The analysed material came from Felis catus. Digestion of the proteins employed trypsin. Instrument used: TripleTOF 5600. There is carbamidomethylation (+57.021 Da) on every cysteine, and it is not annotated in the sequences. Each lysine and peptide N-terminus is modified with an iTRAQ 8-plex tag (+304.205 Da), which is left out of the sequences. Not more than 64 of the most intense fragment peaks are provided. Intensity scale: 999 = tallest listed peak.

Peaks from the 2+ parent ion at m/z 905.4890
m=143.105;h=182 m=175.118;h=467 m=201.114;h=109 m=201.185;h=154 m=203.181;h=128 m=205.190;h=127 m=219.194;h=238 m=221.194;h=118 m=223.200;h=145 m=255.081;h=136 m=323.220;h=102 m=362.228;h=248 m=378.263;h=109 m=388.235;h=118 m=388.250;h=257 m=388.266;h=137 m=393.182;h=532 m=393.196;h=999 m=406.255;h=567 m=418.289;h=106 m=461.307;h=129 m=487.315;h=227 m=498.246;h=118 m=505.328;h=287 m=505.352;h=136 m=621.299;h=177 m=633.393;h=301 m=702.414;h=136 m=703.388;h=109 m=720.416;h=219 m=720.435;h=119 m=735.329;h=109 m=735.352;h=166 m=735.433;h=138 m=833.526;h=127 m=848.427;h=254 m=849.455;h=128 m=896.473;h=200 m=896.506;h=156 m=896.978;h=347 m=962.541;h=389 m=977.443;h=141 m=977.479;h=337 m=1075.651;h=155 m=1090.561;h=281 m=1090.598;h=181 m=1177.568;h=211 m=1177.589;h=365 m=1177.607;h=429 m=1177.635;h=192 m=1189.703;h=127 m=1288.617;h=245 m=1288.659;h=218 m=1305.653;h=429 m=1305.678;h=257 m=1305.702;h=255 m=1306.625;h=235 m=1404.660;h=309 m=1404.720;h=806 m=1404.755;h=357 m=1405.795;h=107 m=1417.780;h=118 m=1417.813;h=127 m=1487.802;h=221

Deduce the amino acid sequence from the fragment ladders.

The uncharged mass of the precursor at m/z 905.4890 (2+) is 1808.963 Da.

y fragments, read from the C-terminus, starting with one water and one proton (19.018):
y1 175.118: +156.100 = R
y3 393.196: +218.078 = a gap, perhaps A + M(+15.99), or M + S
y5 621.299: +228.103 = a gap, perhaps D + L/I, or E + V, or M + P, or N + N
y6 735.352: +114.053 = N
y7 848.427: +113.075 = L/I
y8 977.479: +129.052 = E
y9 1090.561: +113.082 = L/I
y10 1177.589: +87.028 = S
y11 1305.653: +128.064 = Q
y12 1404.720: +99.067 = V
Last y ion to MH+: 405.25 = T with the terminal +304.21

The b series is read from the N-terminus and starts from a proton (1.007):
b1 406.255: +405.248 = T with the terminal +304.21
b2 505.328: +99.073 = V
b3 633.393: +128.065 = Q
b4 720.416: +87.023 = S
b6 962.541: +242.125 = a gap, perhaps E + L/I
b ion 1417.780: +455.239 = a gap, left open
Step from the final b ion to the whole peptide (MH+ - H2O): 374.18 = a gap, left open

Sequence with mass gaps: TVQSLELN[gap 228.103][gap 218.078]R. L stands for leucine or isoleucine, which have the same mass.

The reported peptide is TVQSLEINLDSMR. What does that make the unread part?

- LD: calculated 228.111, observed 228.103
- SM: calculated 218.073, observed 218.078
Peptide mass: 1808.961 Da (calculated).

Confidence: 0.99
Assigned peaks:
175.12  y1
378.26  a1
393.20  y3
406.26  b1
487.32  b2-H2O
505.33  b2
621.30  y5
633.39  b3
702.41  b4-H2O
703.39  b4-NH3
720.42  b4
735.35  y6
848.43  y7
896.47  parent-H2O^2
896.98  parent-NH3^2
962.54  b6
977.48  y8
1075.65  b7
1090.56  y9
1177.59  y10
1288.62  y11-NH3
1305.65  y11
1404.72  y12
1417.78  b10
1487.80  b11-NH3